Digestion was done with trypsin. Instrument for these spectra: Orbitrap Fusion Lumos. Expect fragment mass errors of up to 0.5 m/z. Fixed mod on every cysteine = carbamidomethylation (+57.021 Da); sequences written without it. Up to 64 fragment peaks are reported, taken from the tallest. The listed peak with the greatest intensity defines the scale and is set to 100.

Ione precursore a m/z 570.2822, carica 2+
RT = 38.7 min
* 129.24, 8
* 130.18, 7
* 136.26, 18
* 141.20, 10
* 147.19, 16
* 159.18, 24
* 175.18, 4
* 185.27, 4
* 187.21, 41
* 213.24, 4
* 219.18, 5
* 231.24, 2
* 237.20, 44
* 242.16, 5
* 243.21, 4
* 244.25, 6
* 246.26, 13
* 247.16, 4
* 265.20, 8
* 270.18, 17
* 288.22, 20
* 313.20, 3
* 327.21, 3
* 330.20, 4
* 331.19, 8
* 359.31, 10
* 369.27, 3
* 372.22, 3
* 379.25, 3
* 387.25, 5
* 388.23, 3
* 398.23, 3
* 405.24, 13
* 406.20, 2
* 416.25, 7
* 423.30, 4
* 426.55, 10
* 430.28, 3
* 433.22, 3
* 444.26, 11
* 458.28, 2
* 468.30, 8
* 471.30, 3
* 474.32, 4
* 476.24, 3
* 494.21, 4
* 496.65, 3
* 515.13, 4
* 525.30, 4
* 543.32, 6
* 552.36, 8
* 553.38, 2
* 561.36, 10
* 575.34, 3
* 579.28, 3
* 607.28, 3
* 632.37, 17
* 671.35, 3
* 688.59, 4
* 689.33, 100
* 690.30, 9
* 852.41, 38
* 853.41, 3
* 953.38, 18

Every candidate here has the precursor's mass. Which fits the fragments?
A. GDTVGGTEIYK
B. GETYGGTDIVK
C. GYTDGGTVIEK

GETYGGTDIVK, listed as B.

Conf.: 99%
Peaks accounted for: y7 689.33, b2 187.21, y8 852.41, a2 159.18, b3 288.22, y9 953.38, immonium Y 136.26, b3-18 270.18, y6 632.37, y1 147.19, y2 246.26, y3 359.31, precursor-18(2+) 561.36, y7 M+1 690.30, y1-18 129.24, y4 474.32, a4 423.30, y5 575.34, b4-18 433.22, y7-18 671.35, y8 M+1 853.41